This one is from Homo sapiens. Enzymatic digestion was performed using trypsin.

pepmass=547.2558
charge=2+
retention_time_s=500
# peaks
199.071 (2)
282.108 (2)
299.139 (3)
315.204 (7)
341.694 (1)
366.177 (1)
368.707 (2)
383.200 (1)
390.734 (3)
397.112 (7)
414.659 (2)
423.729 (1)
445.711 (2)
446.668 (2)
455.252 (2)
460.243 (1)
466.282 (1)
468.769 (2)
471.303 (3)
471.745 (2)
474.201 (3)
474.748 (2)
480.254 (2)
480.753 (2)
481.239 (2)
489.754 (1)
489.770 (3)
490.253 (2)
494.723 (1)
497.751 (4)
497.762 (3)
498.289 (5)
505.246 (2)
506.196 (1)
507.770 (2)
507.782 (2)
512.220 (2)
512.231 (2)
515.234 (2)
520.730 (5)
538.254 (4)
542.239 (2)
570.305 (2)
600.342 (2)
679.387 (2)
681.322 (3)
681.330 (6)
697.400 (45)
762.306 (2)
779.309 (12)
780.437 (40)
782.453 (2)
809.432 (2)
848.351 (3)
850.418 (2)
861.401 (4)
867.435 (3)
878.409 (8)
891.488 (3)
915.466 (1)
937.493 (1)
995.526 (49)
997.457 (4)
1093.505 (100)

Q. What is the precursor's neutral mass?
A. Applying (m/z − 1.00728) × 2 yields 1092.497 Da.

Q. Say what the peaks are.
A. y3 +PAK (315.20) | y4 +R (471.30) | y5 +E (600.34) | y6 +P (697.40) | y7 +T(+79.97) (878.41) | b3 +SQT(+79.97) (397.11) | b6 +PER (779.31) | b8^2 +PA (474.20) | y6-18 (679.39) | y7-98 (780.44) | b2-17 (199.07) | b3-98 (299.14) | b6-98 (681.33) | prec-18^2 (538.25) | prec (1093.51) | int(PERP) (480.25)

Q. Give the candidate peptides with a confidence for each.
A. SQT(+79.97)PERPAK, confident